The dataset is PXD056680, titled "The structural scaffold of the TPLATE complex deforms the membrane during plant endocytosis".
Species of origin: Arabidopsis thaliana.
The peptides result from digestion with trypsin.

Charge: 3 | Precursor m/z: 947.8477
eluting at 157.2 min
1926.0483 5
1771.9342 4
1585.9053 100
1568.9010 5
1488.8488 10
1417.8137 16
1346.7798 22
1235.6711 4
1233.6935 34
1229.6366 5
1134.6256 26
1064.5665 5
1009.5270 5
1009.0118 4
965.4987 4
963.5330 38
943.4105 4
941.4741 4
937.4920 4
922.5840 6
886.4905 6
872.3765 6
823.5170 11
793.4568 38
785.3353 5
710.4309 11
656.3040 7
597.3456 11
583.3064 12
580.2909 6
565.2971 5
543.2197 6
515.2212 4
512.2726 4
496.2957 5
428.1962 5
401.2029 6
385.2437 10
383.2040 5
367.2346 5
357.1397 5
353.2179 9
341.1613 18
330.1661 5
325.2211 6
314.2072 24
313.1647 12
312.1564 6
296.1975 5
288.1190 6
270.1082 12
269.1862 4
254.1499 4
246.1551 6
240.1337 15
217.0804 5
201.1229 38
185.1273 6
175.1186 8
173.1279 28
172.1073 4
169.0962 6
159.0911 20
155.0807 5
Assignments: 155.0807: internal PG; 159.0911: imm(W); 169.0962: internal PA; 173.1279: a2; 175.1186: y1; 185.1273: internal IA; 201.1229: b2; 217.0804: internal SE; 240.1337: internal PAA; 246.1551: y2; 270.1082: internal DPG; 288.1190: internal ASE; 296.1975: b3-H2O; 312.1564: internal SEL-H2O; 314.2072: b3; 330.1661: internal SEL; 341.1613: internal PGW; 353.2179: internal PAAL; 357.1397: internal SDPG; 367.2346: b4-H2O; 385.2437: b4; 401.2029: internal IASE; 496.2957: y4; 580.2909: internal PGWPAA; 583.3064: b6-H2O; 597.3456: y5; 710.4309: y6; 793.4568: y15^2+; 823.5170: y7; 886.4905: y16^2+; 922.5840: y8; 963.5330: y18^2+; 1064.5665: y20^2+; 1134.6256: y10; 1233.6935: y11; 1346.7798: y12; 1417.8137: y13; 1488.8488: y14; 1585.9053: y15; 1926.0483: y18
What it could be:
  SIIASELSDPGWPAALVN[-17.0265]DVLLTLHAR [moderate, 75%]